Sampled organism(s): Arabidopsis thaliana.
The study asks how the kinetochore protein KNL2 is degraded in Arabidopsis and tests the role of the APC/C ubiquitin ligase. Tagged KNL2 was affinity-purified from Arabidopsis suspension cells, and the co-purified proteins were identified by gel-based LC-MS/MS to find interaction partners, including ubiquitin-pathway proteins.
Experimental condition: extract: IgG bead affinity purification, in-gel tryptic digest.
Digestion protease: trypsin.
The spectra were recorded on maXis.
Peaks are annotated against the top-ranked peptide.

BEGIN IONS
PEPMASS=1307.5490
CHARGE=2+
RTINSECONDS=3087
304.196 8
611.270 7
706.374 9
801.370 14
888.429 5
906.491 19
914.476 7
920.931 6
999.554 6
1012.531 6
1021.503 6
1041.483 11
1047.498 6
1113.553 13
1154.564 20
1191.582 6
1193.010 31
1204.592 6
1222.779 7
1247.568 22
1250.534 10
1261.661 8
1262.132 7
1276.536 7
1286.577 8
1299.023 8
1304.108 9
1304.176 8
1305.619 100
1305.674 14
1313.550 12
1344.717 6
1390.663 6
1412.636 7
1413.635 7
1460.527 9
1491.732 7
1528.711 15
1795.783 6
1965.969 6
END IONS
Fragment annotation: 1041.483 y10 | 1154.564 y11 | 1528.711 y15 | 1193.010 y23++ | 1460.527 b14 | 1299.023 precursor-NH3++
Hits: {"DNPGLDDDDEDTSALESGTFNTASK": "about even, 60%"}
Neutral mass: 2613.083 Da